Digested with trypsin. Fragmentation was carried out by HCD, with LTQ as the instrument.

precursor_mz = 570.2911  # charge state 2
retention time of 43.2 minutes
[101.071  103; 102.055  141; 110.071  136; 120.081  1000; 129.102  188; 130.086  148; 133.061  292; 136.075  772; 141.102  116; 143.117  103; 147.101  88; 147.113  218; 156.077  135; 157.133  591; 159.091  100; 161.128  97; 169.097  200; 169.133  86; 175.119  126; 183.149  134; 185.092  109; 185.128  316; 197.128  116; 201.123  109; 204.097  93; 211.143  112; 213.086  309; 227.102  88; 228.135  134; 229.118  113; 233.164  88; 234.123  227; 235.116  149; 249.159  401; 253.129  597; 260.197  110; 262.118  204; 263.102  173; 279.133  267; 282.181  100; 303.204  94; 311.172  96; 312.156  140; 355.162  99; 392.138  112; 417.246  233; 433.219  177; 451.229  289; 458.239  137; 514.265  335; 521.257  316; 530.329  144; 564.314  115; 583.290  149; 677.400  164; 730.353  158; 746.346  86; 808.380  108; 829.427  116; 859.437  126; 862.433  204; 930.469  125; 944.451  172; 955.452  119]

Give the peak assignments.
{"156.077": "y1", "253.129": "y2", "451.229": "y4", "564.314": "y5", "808.380": "y7", "955.452": "y8", "185.128": "b2", "433.219": "y4-H2O", "157.133": "a2", "102.055": "immonium E", "110.071": "immonium H", "120.081": "immonium F"}

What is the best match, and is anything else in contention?
* ALFDELPTPH - 0.99

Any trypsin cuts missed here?
Missed cleavages: none.